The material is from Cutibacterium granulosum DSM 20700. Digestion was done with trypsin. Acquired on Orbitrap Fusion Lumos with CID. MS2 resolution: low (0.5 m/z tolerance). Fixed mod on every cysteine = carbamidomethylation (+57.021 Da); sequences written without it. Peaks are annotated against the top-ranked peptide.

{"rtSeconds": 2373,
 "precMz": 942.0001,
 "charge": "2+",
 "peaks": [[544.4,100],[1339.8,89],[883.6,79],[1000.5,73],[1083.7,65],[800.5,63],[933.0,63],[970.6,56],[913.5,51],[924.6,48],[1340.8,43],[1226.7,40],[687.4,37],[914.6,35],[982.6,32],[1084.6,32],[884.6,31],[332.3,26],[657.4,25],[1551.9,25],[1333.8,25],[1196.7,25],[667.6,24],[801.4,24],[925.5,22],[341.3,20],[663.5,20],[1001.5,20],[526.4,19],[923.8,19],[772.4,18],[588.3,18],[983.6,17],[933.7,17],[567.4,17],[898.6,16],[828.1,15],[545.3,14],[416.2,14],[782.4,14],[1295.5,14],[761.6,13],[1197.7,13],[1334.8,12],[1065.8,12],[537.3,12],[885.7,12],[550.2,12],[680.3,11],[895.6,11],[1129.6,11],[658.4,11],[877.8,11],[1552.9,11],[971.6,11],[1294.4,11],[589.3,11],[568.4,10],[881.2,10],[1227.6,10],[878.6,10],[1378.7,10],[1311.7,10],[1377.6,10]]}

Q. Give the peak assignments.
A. 332.3: y(3) | 544.4: y(5) | 657.4: y(6) | 883.6: y(8) | 970.6: y(9) | 1083.7: y(10) | 1196.7: y(11) | 1333.8: y(12) | 667.6: y(12)²⁺ | 550.2: b(5) | 687.4: b(6) | 800.5: b(7) | 913.5: b(8) | 1000.5: b(9) | 1226.7: b(11) | 1339.8: b(12) | 1551.9: b(14) | 526.4: y(5)-H2O | 782.4: b(7)-H2O | 895.6: b(8)-H2O | 982.6: b(9)-H2O | 772.4: a(7) | 933.0: precursor-H2O²⁺ | 545.3: y(5) iso1 | 658.4: y(6) iso1 | 801.4: b(7) iso1 | 884.6: y(8) iso1 | 914.6: b(8) iso1 | 971.6: y(9) iso1 | 983.6: b(9)-H2O iso1 | 1001.5: b(9) iso1 | 1084.6: y(10) iso1 | 1197.7: y(11) iso1 | 1227.6: b(11) iso1 | 1334.8: y(12) iso1 | 1340.8: b(12) iso1 | 1552.9: b(14) iso1

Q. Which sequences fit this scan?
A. ISAYDHILSPEIPDKGK (99%)

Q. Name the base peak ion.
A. You are looking at y(5) at m/z 544.4, which corresponds to the last 5 residues (PDKGK), charge 1+.